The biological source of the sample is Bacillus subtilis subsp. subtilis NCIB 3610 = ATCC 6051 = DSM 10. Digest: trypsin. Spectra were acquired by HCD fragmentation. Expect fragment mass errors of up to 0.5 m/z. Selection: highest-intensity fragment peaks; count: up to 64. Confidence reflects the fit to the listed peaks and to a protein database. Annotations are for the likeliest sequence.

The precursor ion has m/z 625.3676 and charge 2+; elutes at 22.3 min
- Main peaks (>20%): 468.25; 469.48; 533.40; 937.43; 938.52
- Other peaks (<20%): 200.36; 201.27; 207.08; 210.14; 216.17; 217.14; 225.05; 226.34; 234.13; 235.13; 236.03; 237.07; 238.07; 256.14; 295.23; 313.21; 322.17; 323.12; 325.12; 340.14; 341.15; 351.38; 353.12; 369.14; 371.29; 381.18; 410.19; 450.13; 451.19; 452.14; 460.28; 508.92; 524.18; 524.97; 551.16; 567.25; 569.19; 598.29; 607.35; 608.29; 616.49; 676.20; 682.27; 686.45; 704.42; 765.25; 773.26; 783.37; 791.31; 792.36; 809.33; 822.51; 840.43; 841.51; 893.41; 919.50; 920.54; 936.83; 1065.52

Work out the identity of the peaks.
y_2-H2O+ = 216.17; y_2+ = 234.13; b_3-H2O+ = 295.23; b_3+ = 313.21; y_3-H2O+ = 353.12; y_3+ = 371.29; b_4+ = 410.19; y_4-H2O+ or b_5-NH3+ = 450.13; y_4+ = 468.25; y_10++ = 533.40; y_5+ = 569.19; y_6+ = 682.27; y_7+ = 783.37; y_8-H2O+ = 822.51; y_8+ = 840.43; y_8+ isotope = 841.51; y_9-H2O+ = 919.50; y_9+ = 937.43; y_9+ isotope = 938.52; y_10+ = 1065.52

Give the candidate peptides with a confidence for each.
1. LAKPGTITPHSK | secure

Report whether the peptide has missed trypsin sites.
No missed cleavages.